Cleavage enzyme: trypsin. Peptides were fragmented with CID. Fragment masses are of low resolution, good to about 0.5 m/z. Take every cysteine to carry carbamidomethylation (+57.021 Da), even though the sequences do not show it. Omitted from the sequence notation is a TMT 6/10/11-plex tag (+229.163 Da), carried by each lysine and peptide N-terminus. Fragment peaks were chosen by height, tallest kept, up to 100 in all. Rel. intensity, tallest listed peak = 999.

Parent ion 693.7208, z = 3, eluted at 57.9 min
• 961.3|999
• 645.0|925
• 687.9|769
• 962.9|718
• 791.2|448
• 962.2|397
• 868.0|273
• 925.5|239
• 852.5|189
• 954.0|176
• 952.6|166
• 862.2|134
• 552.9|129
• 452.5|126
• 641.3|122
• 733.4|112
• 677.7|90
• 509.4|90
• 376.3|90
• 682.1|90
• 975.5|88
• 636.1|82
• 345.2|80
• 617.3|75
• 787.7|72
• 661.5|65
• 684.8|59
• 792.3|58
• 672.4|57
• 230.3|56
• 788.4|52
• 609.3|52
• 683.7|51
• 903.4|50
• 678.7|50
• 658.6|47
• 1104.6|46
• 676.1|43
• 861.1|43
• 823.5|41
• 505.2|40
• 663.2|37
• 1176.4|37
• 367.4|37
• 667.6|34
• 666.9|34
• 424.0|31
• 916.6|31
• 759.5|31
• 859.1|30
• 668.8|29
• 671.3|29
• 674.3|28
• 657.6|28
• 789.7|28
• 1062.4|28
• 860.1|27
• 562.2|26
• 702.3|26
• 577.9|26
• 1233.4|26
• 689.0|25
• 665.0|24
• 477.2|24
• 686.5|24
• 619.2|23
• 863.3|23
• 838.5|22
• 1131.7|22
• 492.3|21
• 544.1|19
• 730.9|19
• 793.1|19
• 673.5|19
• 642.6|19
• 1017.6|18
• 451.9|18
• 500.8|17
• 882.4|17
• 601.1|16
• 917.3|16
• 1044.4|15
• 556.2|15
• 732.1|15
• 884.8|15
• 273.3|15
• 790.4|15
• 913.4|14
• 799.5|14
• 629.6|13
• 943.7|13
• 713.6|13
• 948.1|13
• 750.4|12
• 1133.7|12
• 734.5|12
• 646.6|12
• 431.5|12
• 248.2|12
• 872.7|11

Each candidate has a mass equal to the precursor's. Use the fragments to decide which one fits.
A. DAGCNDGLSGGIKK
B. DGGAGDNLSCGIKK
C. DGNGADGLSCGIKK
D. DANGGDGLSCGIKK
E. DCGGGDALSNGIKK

Answer: E
Matched b and y ions: 14 for A, 13 for B, 12 for C, 12 for D and 29 for E.

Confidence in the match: firm
Fragment ions: 376.3: y(1) +K; 733.4: y(2) +K; 903.4: y(4) +GI; 452.5: y(4)(2+); 509.4: y(5)(2+) +N; 1104.6: y(6) +S; 552.9: y(6)(2+); 609.3: y(7)(2+) +L; 645.0: y(8)(2+) +A; 702.3: y(9)(2+) +D; 759.5: y(11)(2+) +GG; 868.0: y(13)(2+) +CG; 345.2: b(1) +D; 505.2: b(2) +C; 562.2: b(3) +G; 619.2: b(4) +G; 676.1: b(5) +G; 791.2: b(6) +D; 862.2: b(7) +A; 975.5: b(8) +L; 1062.4: b(9) +S; 1176.4: b(10) +N; 1233.4: b(11) +G; 617.3: b(11)(2+); 852.5: b(13)(2+) +IK; 636.1: y(8)-H2O(2+); 477.2: a(2); 687.9: parent-H2O(3+); 734.5: y(2) M+1; 792.3: b(6) M+1; 863.3: b(7) M+1